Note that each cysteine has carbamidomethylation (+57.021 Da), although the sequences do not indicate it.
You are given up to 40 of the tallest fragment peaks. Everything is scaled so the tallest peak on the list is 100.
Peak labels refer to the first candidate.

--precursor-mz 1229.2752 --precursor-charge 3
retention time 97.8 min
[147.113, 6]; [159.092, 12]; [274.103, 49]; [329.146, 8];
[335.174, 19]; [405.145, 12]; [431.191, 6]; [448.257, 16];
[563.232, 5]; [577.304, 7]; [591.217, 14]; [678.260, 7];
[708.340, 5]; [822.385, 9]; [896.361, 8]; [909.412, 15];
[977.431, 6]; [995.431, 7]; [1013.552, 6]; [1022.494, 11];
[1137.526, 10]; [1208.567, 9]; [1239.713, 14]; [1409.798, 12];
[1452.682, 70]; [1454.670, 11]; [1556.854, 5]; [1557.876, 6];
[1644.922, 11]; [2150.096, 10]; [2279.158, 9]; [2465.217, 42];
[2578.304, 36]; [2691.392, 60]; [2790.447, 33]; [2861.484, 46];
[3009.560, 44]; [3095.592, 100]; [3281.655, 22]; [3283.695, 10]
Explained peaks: y1+ = 147.11 | W immonium = 159.09 | b3+ = 274.10 | y3+ = 335.17 | b4+ = 405.15 | int. PFAD = 431.19 | y4+ = 448.26 | y5+ = 577.30 | b5+ = 591.22 | b6+ = 678.26 | y6+ = 708.34 | y7+ = 822.39 | b8+ = 896.36 | y8+ = 909.41 | b9-H2O+ = 977.43 | b9+ = 995.43 | y9+ = 1022.49 | y10+ = 1137.53 | y11+ = 1208.57 | y13+ = 1452.68 | y19+ = 2150.10 | y20+ = 2279.16 | y21+ = 2465.22 | y22+ = 2578.30 | y23+ = 2691.39 | y24+ = 2790.45 | y25+ = 2861.48 | y27+ = 3095.59 | y28+ = 3281.66
ID: SADMWSFAVLLWELVTREVPFADLSNMEIGMK, near certain
Modifications: none | Calculated monoisotopic mass: 3684.8030 Da | Precursor mass error: +0.2 ppm | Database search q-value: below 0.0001 | Source protein: Scaffold protein ILK (ILK, Q13418) | Protein positions: 372-403 | Stretches of unproven order: S1-D3, L14-V19, P20-F21, G30-M31

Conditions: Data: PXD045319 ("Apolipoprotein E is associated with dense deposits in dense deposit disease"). organism=Homo sapiens. Experimental condition: material: laser-microdissected glomeruli (FFPE kidney biopsy). Enzyme: trypsin.